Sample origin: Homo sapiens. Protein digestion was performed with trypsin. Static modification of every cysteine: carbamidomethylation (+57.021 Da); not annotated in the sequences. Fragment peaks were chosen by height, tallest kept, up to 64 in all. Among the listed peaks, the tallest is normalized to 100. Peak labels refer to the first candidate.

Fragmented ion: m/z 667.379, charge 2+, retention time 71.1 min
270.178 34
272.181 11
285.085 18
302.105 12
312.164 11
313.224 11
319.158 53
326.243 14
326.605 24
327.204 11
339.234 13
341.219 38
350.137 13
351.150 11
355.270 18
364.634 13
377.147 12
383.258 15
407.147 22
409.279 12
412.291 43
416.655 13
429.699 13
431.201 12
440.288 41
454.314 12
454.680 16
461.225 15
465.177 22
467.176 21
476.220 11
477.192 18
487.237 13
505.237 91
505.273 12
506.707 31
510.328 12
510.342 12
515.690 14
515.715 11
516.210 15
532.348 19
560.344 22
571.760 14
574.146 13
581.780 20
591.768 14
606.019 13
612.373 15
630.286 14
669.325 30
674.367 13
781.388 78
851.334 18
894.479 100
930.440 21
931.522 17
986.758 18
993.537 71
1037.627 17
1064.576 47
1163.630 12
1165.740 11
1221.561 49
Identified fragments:
m/z 319.16: y3
m/z 505.24: y4
m/z 781.39: y6
m/z 894.48: y7
m/z 993.54: y8
m/z 1064.58: y9
m/z 1163.63: y10
m/z 270.18: b3
m/z 341.22: b4
m/z 440.29: b5
m/z 487.24: y4-H2O
m/z 313.22: a4
m/z 412.29: a5
m/z 326.24: VLL internal
m/z 465.18: YWD internal
Best candidate: GLVAVLLYWDGK
Estimated confidence: 99%
Elemental formula: C65H100N14O16; Intensity explained: 46%; Bonds covered: 7 of 11; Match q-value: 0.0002; Protein: Nuclear pore complex protein Nup205 (NUP205, Q92621); Location: 128-139; Species: Homo sapiens; Residues the ladder does not order: G1-L2, L7-Y8, D10-K12